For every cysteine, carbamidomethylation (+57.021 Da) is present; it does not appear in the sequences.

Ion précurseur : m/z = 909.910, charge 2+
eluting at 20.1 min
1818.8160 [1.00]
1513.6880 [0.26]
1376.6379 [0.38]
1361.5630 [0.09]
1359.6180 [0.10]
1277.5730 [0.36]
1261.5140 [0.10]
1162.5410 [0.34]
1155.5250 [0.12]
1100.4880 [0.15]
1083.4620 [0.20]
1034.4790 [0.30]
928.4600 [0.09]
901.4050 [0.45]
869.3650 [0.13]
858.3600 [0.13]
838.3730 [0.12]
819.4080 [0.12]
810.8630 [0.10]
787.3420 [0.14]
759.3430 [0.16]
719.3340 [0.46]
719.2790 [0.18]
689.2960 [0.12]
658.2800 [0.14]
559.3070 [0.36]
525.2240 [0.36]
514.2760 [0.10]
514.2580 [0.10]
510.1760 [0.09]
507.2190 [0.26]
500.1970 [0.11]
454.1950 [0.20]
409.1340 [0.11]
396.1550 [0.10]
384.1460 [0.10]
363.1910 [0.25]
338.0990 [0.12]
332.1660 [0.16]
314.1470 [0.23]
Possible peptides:
- AQNEVDGATDVCPVSEK [99%]
Molecular formula: C73H119N21O31S
Monoisotopic mass: 1817.8102 Da
Bonds covered: 8 of 16
Precursor neutral mass: 1817.805 Da
Labelled peaks: 363.1910 y3+, 559.3070 y5+, 719.3340 y6+, 1034.4790 y9+, 1162.5410 y11+, 1277.5730 y12+, 1376.6379 y13+, 314.1470 b3+, 1100.4880 b11+, 1359.6180 y13-NH3+, 525.2240 b5-NH3+, 869.3650 b9-NH3+, 1083.4620 b11-NH3+, 901.4050 p-NH3++, 1818.8160 p+

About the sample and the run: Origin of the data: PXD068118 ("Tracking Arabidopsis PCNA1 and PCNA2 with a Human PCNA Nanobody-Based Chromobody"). The sample was sourced from Arabidopsis thaliana. Proteins were digested with trypsin. Note that the instrument was timsTOF Pro 2.